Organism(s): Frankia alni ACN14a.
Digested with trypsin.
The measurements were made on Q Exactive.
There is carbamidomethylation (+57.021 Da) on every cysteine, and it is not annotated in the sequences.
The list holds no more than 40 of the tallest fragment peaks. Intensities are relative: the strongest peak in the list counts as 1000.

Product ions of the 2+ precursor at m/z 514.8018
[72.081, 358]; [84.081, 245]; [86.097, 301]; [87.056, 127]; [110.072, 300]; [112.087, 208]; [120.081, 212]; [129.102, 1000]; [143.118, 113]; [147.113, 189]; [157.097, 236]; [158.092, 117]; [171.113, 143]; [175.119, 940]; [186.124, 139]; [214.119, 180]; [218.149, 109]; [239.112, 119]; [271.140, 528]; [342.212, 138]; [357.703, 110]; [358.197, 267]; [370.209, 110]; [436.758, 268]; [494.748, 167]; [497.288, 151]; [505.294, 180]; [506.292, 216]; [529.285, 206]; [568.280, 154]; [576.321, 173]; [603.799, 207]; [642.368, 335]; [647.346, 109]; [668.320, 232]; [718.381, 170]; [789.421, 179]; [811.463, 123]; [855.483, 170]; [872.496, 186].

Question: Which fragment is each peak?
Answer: immonium V = 72.081, immonium L/I = 86.097, immonium N = 87.056, immonium R-NH3 = 112.087, a2 = 129.102, b2 = 157.097, y1-NH3 = 158.092, y1 = 175.119, int. VN-CO = 186.124, int. VN = 214.119, b3 = 271.140, a4 = 342.212, b4 = 370.209, y7++ = 436.758, precursor-NH3++ = 506.292, y4-NH3 = 529.285, y5-NH3 = 642.368, y7-NH3 = 855.483

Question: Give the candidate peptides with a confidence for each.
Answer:
1) GVNVLNTRR, probability 0.99